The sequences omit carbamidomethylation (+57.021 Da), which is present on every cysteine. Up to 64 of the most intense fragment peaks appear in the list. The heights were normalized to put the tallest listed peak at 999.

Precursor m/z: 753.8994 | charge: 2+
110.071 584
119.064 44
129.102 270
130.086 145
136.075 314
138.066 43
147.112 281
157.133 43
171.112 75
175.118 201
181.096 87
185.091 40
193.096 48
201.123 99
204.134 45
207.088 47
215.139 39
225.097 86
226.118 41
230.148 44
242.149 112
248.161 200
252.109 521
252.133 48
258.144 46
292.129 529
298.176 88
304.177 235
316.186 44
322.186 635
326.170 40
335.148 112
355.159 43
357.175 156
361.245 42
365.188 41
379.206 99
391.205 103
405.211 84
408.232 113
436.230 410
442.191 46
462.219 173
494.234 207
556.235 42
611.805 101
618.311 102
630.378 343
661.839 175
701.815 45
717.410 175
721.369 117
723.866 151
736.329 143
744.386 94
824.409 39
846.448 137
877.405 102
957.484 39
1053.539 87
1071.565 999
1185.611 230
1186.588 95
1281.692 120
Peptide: ALHNPQESPATLTK
Posterior probability: 0.99
Modified residues: none
Monoisotopic mass: 1505.7838 Da
Error: +0.3 ppm
Explained intensity: 63%
Bonds covered: 9 of 13
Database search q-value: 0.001
Organism: Mus musculus
Order taken from the database: A1-L2, P5-Q6, P9-T11
Peaks accounted for:
| m/z | ion |
|---|---|
| 1071.565 | y10 |
| 322.186 | b3 |
| 110.071 | H immonium |
| 252.109 | internal HN |
| 436.230 | b4 |
| 630.378 | y6 |
| 147.112 | y1 |
| 129.102 | y1-18 |
| 304.177 | b3-18 |
| 1185.611 | y11 |
| 248.161 | y2 |
| 661.839 | y12^2 |
| 717.410 | y7 |
| 357.175 | internal SPAT |
| 130.086 | y1-17 |
| 846.448 | y8 |
| 408.232 | a4 |
| 877.405 | b8 |
| 298.176 | internal TLT-18 |
| 1053.539 | y10-18 |
| 442.191 | internal PQES |
| 230.148 | y2-18 |
| 316.186 | internal TLT |
| 355.159 | internal PQE |
| 157.133 | a2 |
| 361.245 | y3 |
| 226.118 | internal PQ |
| 185.091 | internal SP |
| 215.139 | internal TL |
| 957.484 | y9-17 |

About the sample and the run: In terms of species, the sample is from Mus musculus. The sample: genotype: wild type. The sample was digested using trypsin. Instrument: Q Exactive Plus; fragmentation: HCD.